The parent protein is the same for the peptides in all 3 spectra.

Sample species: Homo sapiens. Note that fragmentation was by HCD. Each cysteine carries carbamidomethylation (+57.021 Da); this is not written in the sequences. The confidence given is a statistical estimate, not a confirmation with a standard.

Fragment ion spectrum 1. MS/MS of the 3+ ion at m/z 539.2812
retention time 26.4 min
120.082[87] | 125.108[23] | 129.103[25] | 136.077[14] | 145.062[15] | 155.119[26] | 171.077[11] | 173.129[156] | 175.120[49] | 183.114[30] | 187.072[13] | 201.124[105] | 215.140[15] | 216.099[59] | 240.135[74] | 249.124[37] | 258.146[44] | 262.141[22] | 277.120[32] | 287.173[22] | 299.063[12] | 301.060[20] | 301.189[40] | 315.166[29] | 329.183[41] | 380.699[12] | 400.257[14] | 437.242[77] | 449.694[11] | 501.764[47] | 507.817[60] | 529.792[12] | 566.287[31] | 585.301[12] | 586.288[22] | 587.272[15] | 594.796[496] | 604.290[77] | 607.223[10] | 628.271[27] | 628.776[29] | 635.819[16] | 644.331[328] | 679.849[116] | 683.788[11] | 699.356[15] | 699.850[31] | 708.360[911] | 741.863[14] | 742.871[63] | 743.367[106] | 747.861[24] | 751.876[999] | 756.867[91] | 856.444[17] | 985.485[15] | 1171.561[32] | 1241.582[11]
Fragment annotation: y_1+ +R at 175.120, y_5+ at 604.290, y_6++ +R at 380.699, y_7++ +I at 437.242, y_8++ +E at 501.764, y_9++ +E at 566.287, y_10++ +G at 594.796, y_11++ +V at 644.331, y_12++ +A at 679.849, y_13++ +G at 708.360, y_14++ +S at 751.876, b_2+ +LS at 201.124, b_3+ +G at 258.146, b_4+ +A at 329.183, b_8+ at 743.367, b_9+ +I at 856.444, y_8-NH3+ at 985.485, y_10-NH3+ at 1171.561, y_11-NH3++ at 635.819, y_13-H2O++ at 699.356, y_13-NH3++ at 699.850, y_14-H2O++ at 742.871, b_2-H2O+ at 183.114, b_3-H2O+ at 240.135, a_2+ at 173.129, a_4+ at 301.189, internal-SG at 145.062, internal-GE at 187.072, internal-SGA at 216.099, internal-SGAV at 315.166
Candidate: LSGAVGEEIRPSMNR, confident, 99%

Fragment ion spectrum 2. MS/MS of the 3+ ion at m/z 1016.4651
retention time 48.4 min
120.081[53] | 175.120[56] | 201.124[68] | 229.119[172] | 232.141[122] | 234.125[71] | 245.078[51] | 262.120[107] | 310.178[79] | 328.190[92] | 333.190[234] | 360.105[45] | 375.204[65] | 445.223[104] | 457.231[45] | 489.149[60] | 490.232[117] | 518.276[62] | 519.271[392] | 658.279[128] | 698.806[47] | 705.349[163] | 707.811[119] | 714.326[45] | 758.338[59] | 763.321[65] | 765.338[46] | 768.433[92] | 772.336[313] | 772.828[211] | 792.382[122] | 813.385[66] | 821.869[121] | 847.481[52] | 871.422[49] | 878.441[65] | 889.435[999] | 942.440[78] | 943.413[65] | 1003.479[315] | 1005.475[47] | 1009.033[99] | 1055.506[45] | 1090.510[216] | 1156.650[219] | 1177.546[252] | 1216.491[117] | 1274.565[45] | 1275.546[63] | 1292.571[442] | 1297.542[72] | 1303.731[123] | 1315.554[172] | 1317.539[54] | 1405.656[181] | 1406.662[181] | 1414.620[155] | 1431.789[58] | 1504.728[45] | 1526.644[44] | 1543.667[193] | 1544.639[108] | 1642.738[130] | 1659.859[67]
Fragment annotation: y_1+ +R at 175.120, y_2+ +G at 232.141, y_3+ +T at 333.190, y_4+ +W at 519.271, y_5+ +W at 705.349, y_6+ +S at 792.382, y_7+ +P at 889.435, y_7++ at 445.223, y_8+ +N at 1003.479, y_9+ +S at 1090.510, y_10+ +S at 1177.546, y_11+ +D at 1292.571, y_12+ +L at 1405.656, y_13+ +V at 1504.728, b_2+ +ED at 245.078, b_3+ +D at 360.105, b_4+ +E at 489.149, b_11+ at 1216.491, b_12+ +V at 1315.554, b_12++ at 658.279, b_13+ +V at 1414.620, b_13++ at 707.811, b_14+ +E at 1543.667, b_14++ at 772.336, b_15+ +V at 1642.738, b_15++ at 821.869, y_7-H2O+ at 871.422, y_11-H2O+ at 1274.565, y_11-NH3+ at 1275.546, b_12-H2O+ at 1297.542, b_13-H2O++ at 698.806, internal-EV-CO at 201.124, internal-EV at 229.119, internal-EVV-H2O at 310.178, internal-EVV at 328.190, internal-EVVE at 457.231, immonium F at 120.081, y_12+ M+1 at 1406.662
Candidate: EDDELGFHSGEVVEVLDSSNPSWWTGR, confident, 99%

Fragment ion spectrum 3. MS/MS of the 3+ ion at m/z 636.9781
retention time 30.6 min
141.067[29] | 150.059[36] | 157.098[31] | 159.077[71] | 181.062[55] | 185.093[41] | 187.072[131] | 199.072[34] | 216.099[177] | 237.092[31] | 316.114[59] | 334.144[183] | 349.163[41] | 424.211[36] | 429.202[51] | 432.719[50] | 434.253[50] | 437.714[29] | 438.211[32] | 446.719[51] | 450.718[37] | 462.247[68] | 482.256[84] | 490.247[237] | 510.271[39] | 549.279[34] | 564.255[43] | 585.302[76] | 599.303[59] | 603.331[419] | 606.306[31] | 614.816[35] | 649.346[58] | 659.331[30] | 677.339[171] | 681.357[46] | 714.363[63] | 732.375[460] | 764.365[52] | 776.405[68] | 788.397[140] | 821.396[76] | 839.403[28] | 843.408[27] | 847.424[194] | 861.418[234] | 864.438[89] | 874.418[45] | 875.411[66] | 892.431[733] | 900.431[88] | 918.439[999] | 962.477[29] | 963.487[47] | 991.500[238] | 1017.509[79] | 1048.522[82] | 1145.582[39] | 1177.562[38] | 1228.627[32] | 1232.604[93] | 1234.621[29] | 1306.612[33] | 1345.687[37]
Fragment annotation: y_1+ +M at 150.059, y_2+ +S at 237.092, y_3+ +P at 334.144, y_4+ +R at 490.247, y_5+ +I at 603.331, y_6+ +E at 732.375, y_7+ +E at 861.418, y_8+ +G at 918.439, y_9+ +V at 1017.509, y_12+ +SGA at 1232.604, y_13+ +L at 1345.687, y_17++ at 847.424, b_2+ +SQ at 216.099, b_6+ at 564.255, b_7+ +L at 677.339, b_8+ +S at 764.365, b_9+ +G at 821.396, b_10+ +A at 892.431, b_10++ at 446.719, b_11+ +V at 991.500, b_12+ +G at 1048.522, b_13+ +E at 1177.562, b_14+ +E at 1306.612, b_16++ +IR at 788.397, y_6-H2O+ at 714.363, y_7-H2O+ at 843.408, y_8-H2O+ at 900.431, y_8-H2O++ at 450.718, b_2-NH3+ at 199.072, b_7-H2O+ at 659.331, b_10-H2O+ at 874.418, b_10-NH3+ at 875.411, b_10-H2O++ at 437.714, a_7+ at 649.346, a_10+ at 864.438, internal-VG at 157.098, internal-GE-CO at 159.077, internal-PS at 185.093, internal-GE at 187.072, internal-GEE at 316.114, internal-GGPH at 349.163, internal-GEEI at 429.202
Candidate: SQGGPHLSGAVGEEIRPSM, probable, 90%

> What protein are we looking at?
GRB2-related adapter protein 2 (GRAP2, O75791).

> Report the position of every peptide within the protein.
SQGGPHLSGAVGEEIRPSM (164-182), LSGAVGEEIRPSMNR (170-184), EDDELGFHSGEVVEVLDSSNPSWWTGR (286-312).

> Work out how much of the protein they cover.
Together they cover 48 out of 330 residues (15%).